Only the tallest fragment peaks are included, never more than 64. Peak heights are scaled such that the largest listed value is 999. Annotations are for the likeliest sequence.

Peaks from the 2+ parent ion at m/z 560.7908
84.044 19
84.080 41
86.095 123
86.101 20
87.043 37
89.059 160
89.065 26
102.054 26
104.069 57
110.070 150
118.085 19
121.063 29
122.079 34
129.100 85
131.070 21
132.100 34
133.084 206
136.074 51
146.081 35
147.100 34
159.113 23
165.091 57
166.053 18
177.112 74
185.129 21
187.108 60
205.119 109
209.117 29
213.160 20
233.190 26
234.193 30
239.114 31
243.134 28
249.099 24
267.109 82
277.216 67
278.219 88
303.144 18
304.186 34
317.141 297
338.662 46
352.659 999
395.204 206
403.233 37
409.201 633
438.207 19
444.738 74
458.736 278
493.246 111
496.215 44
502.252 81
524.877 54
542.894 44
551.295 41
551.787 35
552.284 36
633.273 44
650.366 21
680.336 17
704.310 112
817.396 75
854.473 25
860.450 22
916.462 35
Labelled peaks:
* 118.085 = y1 +V
* 205.119 = y2 +S
* 304.186 = y3 +V
* 854.473 = y9
* 267.109 = b2 +HE
* 496.215 = b5 +SAA
* 633.273 = b6 +H
* 317.141 = b6²⁺
* 704.310 = b7 +A
* 352.659 = b7²⁺
* 817.396 = b8 +I
* 409.201 = b8²⁺
* 916.462 = b9 +V
* 458.736 = b9²⁺
* 502.252 = b10²⁺ +S
* 187.108 = y2-H2O
* 249.099 = b2-H2O
* 493.246 = b10-H2O²⁺
* 239.114 = a2
* 551.787 = p-H2O²⁺
* 185.129 = int. AI
* 213.160 = int. IV
* 84.044 = immonium E-H2O
* 86.095 = immonium L/I
* 102.054 = immonium E
* 110.070 = immonium H
* 552.284 = p-H2O²⁺ M+1
Potential peptides:
* HESAAHAIVSV | almost certain, 99%
Molecular formula: C48H77N15O16; Precursor error: -0.2 ppm; Explained intensity: 65%; Backbone bonds with an ion: 7 of 10; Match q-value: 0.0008; Observed mass: 1119.567 Da; Order taken from the database: H1-E2, S3-A5

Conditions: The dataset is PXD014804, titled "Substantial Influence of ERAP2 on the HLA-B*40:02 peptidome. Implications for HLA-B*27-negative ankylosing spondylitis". Sample from Homo sapiens. HLA class I peptides immunopurified from 1x10^9 cells with W6/32 antibody, eluted with 1% TFA, 5 kDa filtered; Reprosil C18-Aqua capillary column, 180 min 7-40% acetonitrile gradient, Q Exactive Plus data-dependent MS/MS. Sample details: strain: HMy2.C1R transfected with HLA-B*40:02; material: B lymphoblastoid cells; extract: HLA class I-bound peptides (W6/32 immunoaffinity, acid elution). Digestion enzyme: none used. The method of fragmentation was HCD.